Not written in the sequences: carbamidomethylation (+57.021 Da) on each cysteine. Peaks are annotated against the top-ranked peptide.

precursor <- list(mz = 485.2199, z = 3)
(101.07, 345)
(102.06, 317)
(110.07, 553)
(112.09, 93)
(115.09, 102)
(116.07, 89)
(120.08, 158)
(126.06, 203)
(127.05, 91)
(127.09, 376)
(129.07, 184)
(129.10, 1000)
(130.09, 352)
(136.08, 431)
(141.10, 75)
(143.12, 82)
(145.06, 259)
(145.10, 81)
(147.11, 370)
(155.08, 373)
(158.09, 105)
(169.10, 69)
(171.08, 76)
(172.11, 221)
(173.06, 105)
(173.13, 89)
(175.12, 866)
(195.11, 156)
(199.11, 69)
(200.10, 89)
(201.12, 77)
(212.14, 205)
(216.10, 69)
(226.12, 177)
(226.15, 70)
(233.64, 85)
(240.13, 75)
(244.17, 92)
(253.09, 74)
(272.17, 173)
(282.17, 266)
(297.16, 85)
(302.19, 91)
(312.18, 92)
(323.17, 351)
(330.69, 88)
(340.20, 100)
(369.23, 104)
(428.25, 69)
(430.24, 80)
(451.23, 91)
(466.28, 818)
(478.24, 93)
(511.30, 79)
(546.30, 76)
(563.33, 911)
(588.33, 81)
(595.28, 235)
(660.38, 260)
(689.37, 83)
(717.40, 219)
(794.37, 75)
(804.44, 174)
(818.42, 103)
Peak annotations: 175.12 is y1, 110.07 is Imm-H, 136.08 is Imm-Y, 102.06 is Imm-E, 145.06 is a2, 158.09 is y1-NH3, 173.06 is b2, 818.42 is y6, 112.09 is Imm-R-NH3, 478.24 is y7++, 312.18 is y2, 689.37 is y5, 588.33 is y4
Putative peptide: DGNPDHETYLHR
Assignment confidence: 0.99
Mods: none; Molecular formula: C61H88N20O22; Theoretical neutral mass: 1452.6382 Da; Precursor error: -0.2 ppm; Matched intensity: 24%; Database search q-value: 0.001; From protein: Helicase C-terminal domain-containing protein (PTTT1_LOCUS40865, A0A8J9X857); Position in protein: 114-125; Organism: Phaeodactylum tricornutum

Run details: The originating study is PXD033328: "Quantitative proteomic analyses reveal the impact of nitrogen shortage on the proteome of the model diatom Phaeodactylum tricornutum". Sample species: Phaeodactylum tricornutum. Experimental condition: strain: Pt1 CCMP2561; material: cells; time: 7 days. Peptides were generated by digestion with trypsin. Which instrument and fragmentation? Q Exactive HF and HCD.